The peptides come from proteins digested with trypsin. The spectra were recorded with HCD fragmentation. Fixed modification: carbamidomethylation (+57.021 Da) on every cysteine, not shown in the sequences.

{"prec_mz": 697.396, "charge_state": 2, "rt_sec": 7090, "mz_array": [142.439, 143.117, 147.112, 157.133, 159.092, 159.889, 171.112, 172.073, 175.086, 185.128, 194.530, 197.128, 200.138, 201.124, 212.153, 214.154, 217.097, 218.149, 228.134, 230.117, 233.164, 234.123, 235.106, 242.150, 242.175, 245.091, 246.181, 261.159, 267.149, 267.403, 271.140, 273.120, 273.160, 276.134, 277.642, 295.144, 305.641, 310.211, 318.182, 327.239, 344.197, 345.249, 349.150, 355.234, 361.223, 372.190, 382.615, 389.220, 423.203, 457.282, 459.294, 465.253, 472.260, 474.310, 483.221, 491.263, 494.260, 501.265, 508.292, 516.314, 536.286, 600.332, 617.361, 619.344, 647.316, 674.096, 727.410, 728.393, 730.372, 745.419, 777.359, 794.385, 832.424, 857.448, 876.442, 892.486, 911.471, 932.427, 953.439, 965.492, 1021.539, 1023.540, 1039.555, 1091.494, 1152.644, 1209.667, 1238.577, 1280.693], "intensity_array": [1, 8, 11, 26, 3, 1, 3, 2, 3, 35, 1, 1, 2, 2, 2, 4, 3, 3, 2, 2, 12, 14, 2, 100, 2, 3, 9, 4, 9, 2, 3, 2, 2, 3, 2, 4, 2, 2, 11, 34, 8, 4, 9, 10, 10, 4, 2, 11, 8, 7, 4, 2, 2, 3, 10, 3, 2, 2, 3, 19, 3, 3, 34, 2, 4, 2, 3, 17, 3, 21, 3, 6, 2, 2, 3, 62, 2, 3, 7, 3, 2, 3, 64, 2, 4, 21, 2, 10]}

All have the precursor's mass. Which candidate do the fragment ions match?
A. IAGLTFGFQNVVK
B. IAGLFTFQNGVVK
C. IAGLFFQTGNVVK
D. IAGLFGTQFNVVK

IAGLFFQTGNVVK (C). Ion types: b and y; matched: 11 for A, 12 for B, 15 for C and 12 for D.

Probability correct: 0.99
Identified fragments: int GL-CO 143.117 | y1 147.112 | a2 157.133 | int GL 171.112 | int GN 172.073 | b2 185.128 | a3 214.154 | int LF-CO 233.164 | b3 242.150 | y2 246.181 | int LF 261.159 | int FF-CO 267.149 | int GNV 271.140 | int TGN 273.120 | int FQ 276.134 | int FF 295.144 | int GLF 318.182 | y3-H2O 327.239 | y3 345.249 | b4 355.234 | int TGNV 372.190 | int AGLF 389.220 | int FFQ 423.203 | y4 459.294 | y5 516.314 | int LFFQ 536.286 | y6-NH3 600.332 | y6 617.361 | y7-H2O 727.410 | y7-NH3 728.393 | y7 745.419 | y8 892.486 | y9-H2O 1021.539 | y9 1039.555 | y10 1152.644 | y11 1209.667 | y12 1280.693